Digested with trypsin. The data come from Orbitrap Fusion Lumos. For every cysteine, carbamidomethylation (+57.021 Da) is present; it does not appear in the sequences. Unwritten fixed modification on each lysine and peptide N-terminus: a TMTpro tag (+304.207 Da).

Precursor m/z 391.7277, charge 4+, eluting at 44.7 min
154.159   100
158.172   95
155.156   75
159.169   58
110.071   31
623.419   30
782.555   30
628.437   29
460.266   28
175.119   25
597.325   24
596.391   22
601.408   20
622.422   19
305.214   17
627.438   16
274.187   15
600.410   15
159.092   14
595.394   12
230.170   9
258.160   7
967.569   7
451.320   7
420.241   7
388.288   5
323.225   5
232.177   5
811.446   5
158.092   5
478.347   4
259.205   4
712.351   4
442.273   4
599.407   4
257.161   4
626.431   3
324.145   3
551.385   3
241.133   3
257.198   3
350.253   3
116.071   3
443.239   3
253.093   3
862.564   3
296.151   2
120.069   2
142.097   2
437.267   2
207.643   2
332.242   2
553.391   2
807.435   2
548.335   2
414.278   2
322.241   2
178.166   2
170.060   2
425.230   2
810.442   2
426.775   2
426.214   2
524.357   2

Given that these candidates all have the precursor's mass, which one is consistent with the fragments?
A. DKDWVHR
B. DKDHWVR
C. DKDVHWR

Option B, DKDHWVR. Count of matched b and y ions: 6 for A, 8 for B and 6 for C.

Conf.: 99%
Peak annotations: 110.071 [imm. H]; 158.092 [y1-NH3]; 159.092 [imm. W]; 175.119 [y1]; 257.161 [y2-NH3]; 274.187 [y2]; 305.214 [intact tag]; 420.241 [b1]; 426.775 [b2²⁺]; 443.239 [y3-NH3]; 460.266 [y3]; 597.325 [y4]; 712.351 [y5]; 967.569 [b3]